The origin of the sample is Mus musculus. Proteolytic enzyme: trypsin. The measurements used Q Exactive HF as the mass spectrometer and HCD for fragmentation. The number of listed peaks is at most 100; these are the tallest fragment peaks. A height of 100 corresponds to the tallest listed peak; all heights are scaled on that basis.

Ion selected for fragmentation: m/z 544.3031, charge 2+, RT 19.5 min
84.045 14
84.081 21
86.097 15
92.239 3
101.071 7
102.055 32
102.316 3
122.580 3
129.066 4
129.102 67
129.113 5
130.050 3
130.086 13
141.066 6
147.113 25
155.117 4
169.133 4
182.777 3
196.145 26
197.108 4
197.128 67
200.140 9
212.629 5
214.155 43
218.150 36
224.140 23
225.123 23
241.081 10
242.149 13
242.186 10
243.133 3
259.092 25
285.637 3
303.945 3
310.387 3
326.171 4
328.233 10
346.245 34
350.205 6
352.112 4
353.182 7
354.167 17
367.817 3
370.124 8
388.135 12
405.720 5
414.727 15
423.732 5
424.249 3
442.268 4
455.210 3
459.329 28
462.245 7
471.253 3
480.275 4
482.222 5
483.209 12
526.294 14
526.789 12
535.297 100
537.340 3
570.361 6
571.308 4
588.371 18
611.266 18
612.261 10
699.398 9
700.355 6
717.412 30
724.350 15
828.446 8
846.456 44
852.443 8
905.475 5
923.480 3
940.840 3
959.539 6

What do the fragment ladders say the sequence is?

The neutral mass is 1086.592 Da for the 2+ precursor at m/z 544.3031.

y series, C-terminal residue first, counted from water plus a proton (19.018):
y1 147.113: +128.095 = K
y2 218.150: +71.037 = A
y3 346.245: +128.095 = K
y4 459.329: +113.084 = L/I
y5 588.371: +129.042 = E
y6 717.412: +129.041 = E
y7 846.456: +129.044 = E
y8 959.539: +113.083 = L/I
From: last y ion; to: whole peptide (MH+); difference: 128.06 = Q

Record: peptide QLEEEIKAK, matched; mass 1086.592 Da, calculated. The steps do not tell L from I, so the letters chosen there are not shown by the ladders.

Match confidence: very high
Assigned peaks:
  147.113 y_1
  218.150 y_2
  346.245 y_3
  459.329 y_4
  588.371 y_5
  717.412 y_6
  846.456 y_7
  423.732 y_7 2+
  959.539 y_8
  480.275 y_8 2+
  242.149 b_2
  471.253 b_8 2+
  129.102 y_1-H2O
  130.086 y_1-NH3
  200.140 y_2-H2O
  328.233 y_3-H2O
  570.361 y_5-H2O
  699.398 y_6-H2O
  350.205 y_6-H2O 2+
  828.446 y_7-H2O
  414.727 y_7-H2O 2+
  224.140 b_2-H2O
  225.123 b_2-NH3
  353.182 b_3-H2O
  354.167 b_3-NH3
  482.222 b_4-H2O
  483.209 b_4-NH3
  611.266 b_5-H2O
  724.350 b_6-H2O
  852.443 b_7-H2O
  923.480 b_8-H2O
  462.245 b_8-H2O 2+
  101.071 a_1
  214.155 a_2
  535.297 parent-H2O 2+
  241.081 int(EE-H2O)
  242.186 int(IK)
  243.133 int(LE)
  259.092 int(EE)
  370.124 int(EEE-H2O)
  388.135 int(EEE)
  442.268 int(EIKA)
  84.045 imm. E-H2O
  84.081 imm. K-NH3
  86.097 imm. L/I
  102.055 imm. E